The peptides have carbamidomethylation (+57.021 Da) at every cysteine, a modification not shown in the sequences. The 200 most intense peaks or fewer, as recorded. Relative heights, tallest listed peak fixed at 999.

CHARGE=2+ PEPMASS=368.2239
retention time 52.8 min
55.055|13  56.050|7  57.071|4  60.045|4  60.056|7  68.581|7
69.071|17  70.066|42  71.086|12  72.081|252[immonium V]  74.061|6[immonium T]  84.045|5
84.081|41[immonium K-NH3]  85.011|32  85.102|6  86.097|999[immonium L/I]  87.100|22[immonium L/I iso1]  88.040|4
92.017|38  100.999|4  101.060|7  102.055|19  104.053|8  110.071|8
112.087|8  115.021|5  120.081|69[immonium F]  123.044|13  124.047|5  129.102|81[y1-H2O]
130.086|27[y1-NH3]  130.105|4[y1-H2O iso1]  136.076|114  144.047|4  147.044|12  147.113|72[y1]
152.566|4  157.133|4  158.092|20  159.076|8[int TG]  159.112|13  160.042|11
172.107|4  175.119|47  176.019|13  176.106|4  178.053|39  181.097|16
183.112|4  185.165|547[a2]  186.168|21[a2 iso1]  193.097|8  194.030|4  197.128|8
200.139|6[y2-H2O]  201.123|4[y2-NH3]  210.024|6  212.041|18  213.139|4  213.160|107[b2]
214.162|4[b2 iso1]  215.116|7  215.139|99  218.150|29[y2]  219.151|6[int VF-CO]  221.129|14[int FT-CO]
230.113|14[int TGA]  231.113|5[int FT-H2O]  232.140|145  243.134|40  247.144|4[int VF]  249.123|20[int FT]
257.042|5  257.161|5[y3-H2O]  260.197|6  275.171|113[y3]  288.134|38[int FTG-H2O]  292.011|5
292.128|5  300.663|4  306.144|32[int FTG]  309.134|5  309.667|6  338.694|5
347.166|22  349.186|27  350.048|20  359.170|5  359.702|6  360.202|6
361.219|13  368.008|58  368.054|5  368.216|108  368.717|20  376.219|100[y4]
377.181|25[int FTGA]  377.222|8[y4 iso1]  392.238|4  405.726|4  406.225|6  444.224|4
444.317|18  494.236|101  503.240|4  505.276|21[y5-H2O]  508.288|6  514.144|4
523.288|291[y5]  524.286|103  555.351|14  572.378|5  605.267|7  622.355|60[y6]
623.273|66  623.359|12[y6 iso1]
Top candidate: LVFTGAK [0.99]
Modified residues: none; Molecular formula: C35H58N8O9; Monoisotopic mass: 734.4327 Da; Share of listed intensity explained: 66%; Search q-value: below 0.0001; Protein match: Probable cytochrome c1 (PA4429, Q9HVY6); Position in protein: 80-86; Taxon: Pseudomonas aeruginosa; Neutral mass: 734.433 Da; Stretches of unproven order: none

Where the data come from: Origin (species): Pseudomonas aeruginosa PAO1. Sample details: strain: PAO1; material: cell lysate; medium: iron-starvation medium. Digest: trypsin. The spectra were recorded on Q Exactive.